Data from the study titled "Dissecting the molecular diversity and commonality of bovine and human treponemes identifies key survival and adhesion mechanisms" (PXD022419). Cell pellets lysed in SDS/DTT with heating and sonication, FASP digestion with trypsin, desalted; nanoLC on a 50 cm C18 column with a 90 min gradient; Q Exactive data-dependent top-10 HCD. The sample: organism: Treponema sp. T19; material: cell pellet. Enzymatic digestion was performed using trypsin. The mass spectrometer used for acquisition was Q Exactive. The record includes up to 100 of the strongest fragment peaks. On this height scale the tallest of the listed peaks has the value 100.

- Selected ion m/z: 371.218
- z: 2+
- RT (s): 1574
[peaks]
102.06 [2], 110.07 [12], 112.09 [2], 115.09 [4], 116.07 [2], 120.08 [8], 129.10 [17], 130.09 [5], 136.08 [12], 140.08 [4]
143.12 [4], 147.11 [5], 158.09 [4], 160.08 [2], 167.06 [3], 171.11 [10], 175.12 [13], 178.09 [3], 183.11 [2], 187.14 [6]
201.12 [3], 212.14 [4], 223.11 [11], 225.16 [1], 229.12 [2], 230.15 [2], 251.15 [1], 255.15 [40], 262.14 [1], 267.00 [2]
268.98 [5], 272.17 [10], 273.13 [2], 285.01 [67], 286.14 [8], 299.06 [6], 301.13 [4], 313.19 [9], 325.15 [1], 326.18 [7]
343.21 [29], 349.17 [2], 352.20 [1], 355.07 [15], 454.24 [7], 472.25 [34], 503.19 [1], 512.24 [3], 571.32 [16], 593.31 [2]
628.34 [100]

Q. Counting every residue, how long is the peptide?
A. Peptide length = 7 residues.

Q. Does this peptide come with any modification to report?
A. No, nothing to report.

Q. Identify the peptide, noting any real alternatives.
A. IGVEAPR, probability 99%

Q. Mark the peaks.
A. Imm-E = 102.06 | Imm-R-NH3 = 112.09 | a2 = 143.12 | y1-NH3 = 158.09 | b2 = 171.11 | y1 = 175.12 | int. VE-CO = 201.12 | int. VE = 229.12 | y2-NH3 = 255.15 | y2 = 272.17 | int. GVE = 286.14 | y3-NH3 = 326.18 | y3 = 343.21 | y4-H2O = 454.24 | y4 = 472.25 | y5 = 571.32 | y6 = 628.34

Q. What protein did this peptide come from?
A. Translational regulator CsrA (csrA, A0A0B7GY67, Treponema phagedenis), residues 32 to 38 (not unique: other genes encoding it, 1).

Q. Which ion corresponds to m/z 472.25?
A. m/z: 472.25 | Ion: y4 | Description: the last 4 residues (EAPR), charge 1+

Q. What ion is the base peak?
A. Ion: y6. m/z: 628.34. Corresponds to the last 6 residues (GVEAPR), charge 1+.

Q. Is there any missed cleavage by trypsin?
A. None.